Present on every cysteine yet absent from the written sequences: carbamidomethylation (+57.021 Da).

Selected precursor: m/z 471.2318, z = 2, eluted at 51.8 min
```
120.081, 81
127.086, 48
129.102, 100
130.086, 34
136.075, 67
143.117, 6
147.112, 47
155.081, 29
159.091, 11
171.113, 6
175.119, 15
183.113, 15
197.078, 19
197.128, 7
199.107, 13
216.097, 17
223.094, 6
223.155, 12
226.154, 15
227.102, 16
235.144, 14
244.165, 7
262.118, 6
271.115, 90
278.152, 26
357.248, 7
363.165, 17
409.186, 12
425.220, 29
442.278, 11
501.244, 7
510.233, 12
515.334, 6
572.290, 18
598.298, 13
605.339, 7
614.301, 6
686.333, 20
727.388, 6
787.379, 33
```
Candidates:
1) GPTNFFMK	confident, 99%
Modified residues: none
Calculated monoisotopic mass: 940.4477 Da
Explained intensity: 56%
Bond coverage: 6 of 7
Protein match: Putative aldehyde dehydrogenase-like protein YHR039C (MSC7, P38694)
Location: 219-226
Protein's organism: Saccharomyces cerevisiae
Residues whose order the peaks leave open: G1-P2
Fragment matches: 129.102 (y1-H2O) | 120.081 (imm F) | 127.086 (a2) | 147.112 (y1) | 130.086 (y1-NH3) | 787.379 (y6) | 155.081 (b2) | 425.220 (y3) | 278.152 (y2) | 686.333 (y5) | 572.290 (y4) | 363.165 (int TNF) | 510.233 (int TNFF) | 409.186 (int NFF)

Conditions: The sample material stems from Saccharomyces cerevisiae. Sample conditions: strain: BY4742 derivative; material: purified oligosaccharyltransferase complex; genotype: OST3 complex only (ost6 deletion, OST3 overexpression, OST4-1D4 tag); extract: tryptic peptides, EndoH deglycosylated. Proteins were digested with trypsin. Instrument: Q Exactive (fragmentation by HCD).